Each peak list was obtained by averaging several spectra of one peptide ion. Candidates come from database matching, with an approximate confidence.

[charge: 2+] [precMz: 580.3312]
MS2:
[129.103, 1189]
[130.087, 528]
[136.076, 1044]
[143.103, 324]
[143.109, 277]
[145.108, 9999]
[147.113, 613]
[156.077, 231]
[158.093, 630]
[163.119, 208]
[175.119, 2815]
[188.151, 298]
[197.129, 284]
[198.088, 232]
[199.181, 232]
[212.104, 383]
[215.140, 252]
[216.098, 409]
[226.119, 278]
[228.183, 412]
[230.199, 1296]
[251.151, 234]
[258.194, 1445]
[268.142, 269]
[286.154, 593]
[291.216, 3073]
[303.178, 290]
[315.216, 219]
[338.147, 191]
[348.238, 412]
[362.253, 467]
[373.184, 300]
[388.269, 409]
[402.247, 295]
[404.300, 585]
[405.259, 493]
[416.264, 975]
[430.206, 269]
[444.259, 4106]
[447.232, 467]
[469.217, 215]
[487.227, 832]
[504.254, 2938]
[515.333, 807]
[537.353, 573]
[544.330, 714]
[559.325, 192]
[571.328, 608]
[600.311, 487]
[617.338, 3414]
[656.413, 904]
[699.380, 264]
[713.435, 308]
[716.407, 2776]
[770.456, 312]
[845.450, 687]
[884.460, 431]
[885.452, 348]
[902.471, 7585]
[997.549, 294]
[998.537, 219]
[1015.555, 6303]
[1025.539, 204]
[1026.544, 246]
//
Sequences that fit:
- (+144.10)-IGEVIGGSQR (high, 99%)
PTMs: an iTRAQ 4-plex tag on the N-terminus; Calculated monoisotopic mass: 1158.6479 Da
Fragment annotation:
| m/z | ion |
|---|---|
| 145.108 | whole tag |
| 158.093 | y1-NH3 |
| 175.119 | y1 |
| 198.088 | SQ-H2O internal |
| 216.098 | SQ internal |
| 230.199 | a1 |
| 258.194 | b1 |
| 286.154 | y2-NH3 |
| 303.178 | y2 |
| 315.216 | b2 |
| 373.184 | y3-NH3 |
| 416.264 | a3 |
| 430.206 | y4-NH3 |
| 444.259 | b3 |
| 447.232 | y4 |
| 487.227 | y5-NH3 |
| 504.254 | y5 |
| 571.328 | p-H2O++ |
| 600.311 | y6-NH3 |
| 617.338 | y6 |
| 656.413 | b5 |
| 699.380 | y7-NH3 |
| 713.435 | b6 |
| 716.407 | y7 |
| 770.456 | b7 |
| 845.450 | y8 |
| 884.460 | y9-H2O |
| 885.452 | y9-NH3 |
| 902.471 | y9 |

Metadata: The sample was prepared from Plasmodium falciparum. Which fragmentation method? HCD.